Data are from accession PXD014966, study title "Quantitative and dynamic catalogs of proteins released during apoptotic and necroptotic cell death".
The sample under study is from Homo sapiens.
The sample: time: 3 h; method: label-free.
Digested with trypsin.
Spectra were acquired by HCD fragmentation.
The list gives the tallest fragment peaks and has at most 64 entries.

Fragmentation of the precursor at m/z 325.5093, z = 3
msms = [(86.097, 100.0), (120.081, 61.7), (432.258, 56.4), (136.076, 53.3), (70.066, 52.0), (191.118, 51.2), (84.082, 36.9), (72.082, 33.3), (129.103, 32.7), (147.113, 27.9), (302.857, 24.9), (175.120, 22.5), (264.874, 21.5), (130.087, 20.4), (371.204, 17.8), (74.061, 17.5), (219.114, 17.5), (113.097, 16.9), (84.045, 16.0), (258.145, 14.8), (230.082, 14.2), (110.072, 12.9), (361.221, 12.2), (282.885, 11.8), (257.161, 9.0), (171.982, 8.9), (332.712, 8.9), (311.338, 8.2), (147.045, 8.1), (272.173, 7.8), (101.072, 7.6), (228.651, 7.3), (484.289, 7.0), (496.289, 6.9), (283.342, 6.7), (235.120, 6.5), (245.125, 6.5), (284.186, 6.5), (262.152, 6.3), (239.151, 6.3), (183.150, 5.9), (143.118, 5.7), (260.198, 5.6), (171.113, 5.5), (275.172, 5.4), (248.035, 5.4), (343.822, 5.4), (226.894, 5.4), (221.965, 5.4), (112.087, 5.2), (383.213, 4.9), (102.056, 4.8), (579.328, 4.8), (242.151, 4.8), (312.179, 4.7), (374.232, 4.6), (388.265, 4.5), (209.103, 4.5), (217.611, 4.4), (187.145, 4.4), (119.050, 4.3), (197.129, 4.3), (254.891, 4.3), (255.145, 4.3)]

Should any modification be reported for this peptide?
Yes. The peptide carries the following: oxidation on M2.

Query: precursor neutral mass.
973.506 Da, from (m/z − 1.00728) × 3.

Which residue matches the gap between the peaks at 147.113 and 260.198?
That is a gap of 113.085, so it matches leucine or isoleucine (L/I) (residue mass 113.084).

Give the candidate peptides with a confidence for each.
YM[Oxidation]PHAVLK
Confidence: 95%
Other possibilities: none found

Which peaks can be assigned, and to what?
immonium P	70.066
immonium V	72.082
y1 2+	74.061
immonium K-NH3	84.082
immonium L/I	86.097
immonium H	110.072
y1-H2O	129.103
y1-NH3	130.087
immonium Y	136.076
y1	147.113
y2	260.198
y5 2+	284.186
y6 2+	332.712

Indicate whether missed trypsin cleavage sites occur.
Missed cleavages: none.

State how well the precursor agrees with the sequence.
The computed m/z is 325.5091; the error is therefore +0.6 ppm.